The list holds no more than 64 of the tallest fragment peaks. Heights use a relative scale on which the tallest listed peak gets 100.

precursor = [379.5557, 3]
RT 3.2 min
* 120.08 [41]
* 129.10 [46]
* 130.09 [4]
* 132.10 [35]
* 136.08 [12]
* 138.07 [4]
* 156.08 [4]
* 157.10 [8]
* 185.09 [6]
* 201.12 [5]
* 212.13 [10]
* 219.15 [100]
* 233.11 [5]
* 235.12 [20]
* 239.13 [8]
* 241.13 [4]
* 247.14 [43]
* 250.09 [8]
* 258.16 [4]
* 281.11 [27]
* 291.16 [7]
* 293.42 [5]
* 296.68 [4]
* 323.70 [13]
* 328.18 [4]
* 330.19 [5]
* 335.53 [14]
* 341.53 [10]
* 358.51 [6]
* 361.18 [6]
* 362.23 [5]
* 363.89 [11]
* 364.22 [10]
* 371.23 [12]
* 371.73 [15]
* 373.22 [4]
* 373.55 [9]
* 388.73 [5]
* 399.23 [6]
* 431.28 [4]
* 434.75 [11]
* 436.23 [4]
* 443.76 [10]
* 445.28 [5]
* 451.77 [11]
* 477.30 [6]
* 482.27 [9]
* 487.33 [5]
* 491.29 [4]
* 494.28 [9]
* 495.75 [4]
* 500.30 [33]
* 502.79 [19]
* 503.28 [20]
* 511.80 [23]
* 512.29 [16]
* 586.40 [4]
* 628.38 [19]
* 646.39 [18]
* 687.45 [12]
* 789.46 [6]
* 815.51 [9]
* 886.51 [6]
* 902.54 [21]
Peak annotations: y1 at 132.10, y9^2 at 500.30, y8 at 902.54, b2 at 235.12, b9^2 at 503.28, y6 at 687.45, y8^2 at 451.77, parent-H2O^3 at 373.55, y7 at 815.51, b9-H2O^2 at 494.28, y4 at 487.33, y5 at 586.40, y9-H2O^2 at 491.29
Proposed sequence: HPSQTVRKAL
Match confidence: almost certain
Mods: none
Molecular formula: C49H85N17O14
Monoisotopic mass: 1135.6462 Da
Bond coverage: 7 of 9
Source protein: Leucine-rich repeat flightless-interacting protein 1 (LRRFIP1, Q32MZ4)
Protein positions: 755-764

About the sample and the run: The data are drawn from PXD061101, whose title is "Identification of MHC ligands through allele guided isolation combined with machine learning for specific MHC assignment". Sample organism: Homo sapiens. The study tests how the acetonitrile concentration used to elute MHC class I ligands from C18 cartridges changes which ligands are recovered, including modified peptides and allele-specific ligands. Immunoprecipitated MHC eluates from one cell line lysate were split and eluted with 5%, 20%, 35%, 50% acetonitrile or a sequential mix. The data also support a new MHC class I ligand prediction algorithm. Recorded for this sample: strain: LP-1; material: cell line MHC class I immunopeptides; extract: 50% acetonitrile C18 elution. Sample preparation did not include digestion with a protease. MS instrument: Q Exactive | fragmentation: HCD.